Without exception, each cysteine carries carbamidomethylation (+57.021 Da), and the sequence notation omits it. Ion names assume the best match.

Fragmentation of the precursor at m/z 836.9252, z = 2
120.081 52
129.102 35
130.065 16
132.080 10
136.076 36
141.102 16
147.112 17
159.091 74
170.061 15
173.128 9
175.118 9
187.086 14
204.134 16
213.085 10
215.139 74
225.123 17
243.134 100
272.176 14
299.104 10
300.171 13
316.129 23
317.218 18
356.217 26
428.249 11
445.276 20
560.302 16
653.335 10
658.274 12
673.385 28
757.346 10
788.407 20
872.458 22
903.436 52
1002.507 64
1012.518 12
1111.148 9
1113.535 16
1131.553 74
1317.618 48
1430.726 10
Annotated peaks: y1 +K 147.112; y3 +AV 317.218; y4 +Q 445.276; y5 +D 560.302; y6 +L 673.385; y7 +D 788.407; y8 +D 903.436; y9 +V 1002.507; y10 +E 1131.553; y11 +W 1317.618; y12 +L 1430.726; b2 +EL 243.134; b3 +L 356.217; b9 1113.535; y1-18 129.102; y4-17 428.249; b2-18 225.123; b5-18 653.335; a2 215.139; internal-LW-28 272.176; internal-LW 300.171; internal-WE 316.129; immonium W 159.091
Assignment: ELLWEVDDLDQAVK, 99%
PTMs: none; Molecular formula: C75H117N17O26; Precursor mass error: +0.2 ppm; Backbone bonds with an ion: 11 of 13; From protein: Phosphatidylserine decarboxylase (ASPBRDRAFT_49221, A0A1L9U396); Taxon: Aspergillus brasiliensis; Order not fixed by the main ion series: E1-L2, A12-V13

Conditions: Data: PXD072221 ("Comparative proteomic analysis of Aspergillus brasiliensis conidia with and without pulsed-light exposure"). The sample under study is from Aspergillus brasiliensis CBS 101740. Sample details: strain: CBS 101740; material: conidia; treatment: pulsed light; dose: 1.24 J/cm2. The protease here was trypsin. Instrument of acquisition: Q Exactive HF.